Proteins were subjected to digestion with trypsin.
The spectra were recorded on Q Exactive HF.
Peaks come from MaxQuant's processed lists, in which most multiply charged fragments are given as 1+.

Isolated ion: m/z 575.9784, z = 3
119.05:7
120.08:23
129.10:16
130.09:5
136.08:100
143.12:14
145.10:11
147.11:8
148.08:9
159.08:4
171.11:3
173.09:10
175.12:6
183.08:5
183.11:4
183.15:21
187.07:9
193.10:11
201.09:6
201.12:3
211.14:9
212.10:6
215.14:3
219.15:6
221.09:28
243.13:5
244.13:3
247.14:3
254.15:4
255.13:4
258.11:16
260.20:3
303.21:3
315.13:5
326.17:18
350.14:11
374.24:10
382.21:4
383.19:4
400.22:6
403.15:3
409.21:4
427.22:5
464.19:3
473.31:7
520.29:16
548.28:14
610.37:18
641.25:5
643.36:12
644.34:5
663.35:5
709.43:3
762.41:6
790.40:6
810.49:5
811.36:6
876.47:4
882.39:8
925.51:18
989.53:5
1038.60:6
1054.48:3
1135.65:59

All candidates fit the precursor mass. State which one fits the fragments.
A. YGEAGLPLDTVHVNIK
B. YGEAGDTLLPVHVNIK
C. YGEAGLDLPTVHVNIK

Pick A, YGEAGLPLDTVHVNIK. Matching the b and y ions to the spectrum gives 13 for A, 9 for B and 11 for C.

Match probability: 0.99
Identified fragments: imm(Y) at 136.08 | y(10) at 1135.65 | b(2) at 221.09 | LP-CO internal at 183.15 | PLD internal at 326.17 | y(5) at 610.37 | y(8) at 925.51 | GEA internal at 258.11 | y(1)-H2O at 129.10 | GL-CO internal at 143.12 | a(2) at 193.10 | b(3) at 350.14 | EA-CO internal at 173.09 | y(3) at 374.24 | LP internal at 211.14 | GE internal at 187.07 | y(1) at 147.11 | y(4) at 473.31 | y(9) at 1038.60 | EA internal at 201.09 | b(15)(2+) at 790.40 | PLDTVH internal at 663.35 | y(7) at 810.49 | GEAG internal at 315.13 | PLDT internal at 427.22 | y(1)-NH3 at 130.09 | EA-H2O internal at 183.08 | TV-H2O internal at 183.11 | GE-CO internal at 159.08 | y(2) at 260.20 | GL internal at 171.11 | TV internal at 201.12 | y(6) at 709.43